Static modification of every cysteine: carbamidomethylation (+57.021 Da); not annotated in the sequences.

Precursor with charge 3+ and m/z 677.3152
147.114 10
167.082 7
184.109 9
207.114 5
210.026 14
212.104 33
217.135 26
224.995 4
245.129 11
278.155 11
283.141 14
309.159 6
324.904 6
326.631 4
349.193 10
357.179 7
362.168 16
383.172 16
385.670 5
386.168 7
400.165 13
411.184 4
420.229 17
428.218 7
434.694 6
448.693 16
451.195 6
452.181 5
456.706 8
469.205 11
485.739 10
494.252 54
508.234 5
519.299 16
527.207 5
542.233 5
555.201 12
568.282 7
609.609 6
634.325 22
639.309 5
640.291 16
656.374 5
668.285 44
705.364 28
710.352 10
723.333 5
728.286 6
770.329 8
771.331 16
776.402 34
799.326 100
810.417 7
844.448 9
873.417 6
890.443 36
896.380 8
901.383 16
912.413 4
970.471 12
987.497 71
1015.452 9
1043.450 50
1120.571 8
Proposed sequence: AGECHLMPFPNAADVAAMK
Posterior probability: 0.99
Other contenders: nothing close
Calculated mass: 2028.9220 Da
Mass error: +0.9 ppm
Backbone bonds with an ion: 14 of 18
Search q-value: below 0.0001
Observed mass: 2028.924 Da
What each peak is:
147.114 10 y1+
167.082 7 n/a
184.109 9 internal PN-CO
207.114 5 n/a
210.026 14 n/a
212.104 33 internal PN
217.135 26 internal PF-CO
224.995 4 n/a
245.129 11 internal PF
278.155 11 y2+
283.141 14 internal PNA
309.159 6 n/a
324.904 6 n/a
326.631 4 n/a
349.193 10 y3+
357.179 7 internal AADV
362.168 16 n/a
383.172 16 n/a
385.670 5 n/a
386.168 7 n/a
400.165 13 b7++
411.184 4 internal CHL
420.229 17 y4+
428.218 7 n/a
434.694 6 n/a
448.693 16 b8++
451.195 6 n/a
452.181 5 n/a
456.706 8 n/a
469.205 11 internal PNAAD
485.739 10 y10-NH3++
494.252 54 y10++
508.234 5 n/a
519.299 16 y5+
527.207 5 a5+
542.233 5 n/a
555.201 12 b5+
568.282 7 n/a
609.609 6 n/a
634.325 22 y6+
639.309 5 n/a
640.291 16 a6+
656.374 5 n/a
668.285 44 b6+
705.364 28 y7+
710.352 10 n/a
723.333 5 n/a
728.286 6 n/a
770.329 8 n/a
771.331 16 a7+
776.402 34 y8+
799.326 100 b7+
810.417 7 n/a
844.448 9 n/a
873.417 6 y9-NH3+
890.443 36 y9+
896.380 8 b8+
901.383 16 n/a
912.413 4 n/a
970.471 12 y10-NH3+
987.497 71 y10+
1015.452 9 a9+
1043.450 50 b9+
1120.571 8 n/a

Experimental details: The protein sample was treated with trypsin for digestion. Data were collected on Q Exactive.